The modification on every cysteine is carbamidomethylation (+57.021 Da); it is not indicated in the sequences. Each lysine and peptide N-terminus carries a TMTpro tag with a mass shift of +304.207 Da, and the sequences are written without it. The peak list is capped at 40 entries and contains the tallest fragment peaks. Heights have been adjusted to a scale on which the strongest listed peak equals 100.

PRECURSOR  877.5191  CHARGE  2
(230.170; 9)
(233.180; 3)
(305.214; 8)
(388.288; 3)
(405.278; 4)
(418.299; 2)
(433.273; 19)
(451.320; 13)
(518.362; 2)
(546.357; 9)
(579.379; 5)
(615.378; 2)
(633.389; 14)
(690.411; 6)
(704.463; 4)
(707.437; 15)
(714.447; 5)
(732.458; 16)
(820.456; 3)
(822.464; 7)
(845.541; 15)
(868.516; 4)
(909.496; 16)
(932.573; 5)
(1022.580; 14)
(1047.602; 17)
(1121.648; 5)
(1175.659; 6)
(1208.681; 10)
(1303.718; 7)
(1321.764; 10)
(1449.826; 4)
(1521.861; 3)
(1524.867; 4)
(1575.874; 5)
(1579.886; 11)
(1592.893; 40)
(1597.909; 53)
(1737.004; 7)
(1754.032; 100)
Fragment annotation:
- y1 +K, 451.320
- y2 +Q, 579.379
- y3 +Q, 707.437
- y4 +D, 822.464
- y5 +S, 909.496
- y6 +L, 1022.580
- y7 +V, 1121.648
- y8 +S, 1208.681
- y9 +L, 1321.764
- b1 +Q, 433.273
- b2 +L, 546.357
- b3 +S, 633.389
- b4 +V, 732.458
- b5 +L, 845.541
- b6 +S, 932.573
- b7 +D, 1047.602
- b8 +Q, 1175.659
- b9 +Q, 1303.718
- y3-NH3, 690.411
- b3-H2O, 615.378
- b4-H2O, 714.447
- a1, 405.278
- a2, 518.362
- a4, 704.463
- prec-H2O++, 868.516
- prec, 1754.032
- cleaved tag, 305.214
Interpretation: QLSVLSDQQK (0.99)
Formula: C64[13C]14H134N16[15N]4O24 | Explained intensity: 69% | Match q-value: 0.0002 | Precursor neutral mass: 1753.024 Da | Order not shown by the fragments: none

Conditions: The origin of the sample is Rattus norvegicus. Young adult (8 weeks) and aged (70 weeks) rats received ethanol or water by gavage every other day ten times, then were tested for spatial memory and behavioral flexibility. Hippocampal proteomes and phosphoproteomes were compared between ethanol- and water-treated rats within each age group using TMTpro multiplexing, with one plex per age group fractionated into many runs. Sample conditions: material: hippocampus; time: young adult (8 weeks old at start); tmt mix: ethanol gavage and water gavage rats; fraction: 7. The digest was prepared with trypsin. Instrument = Q Exactive HF.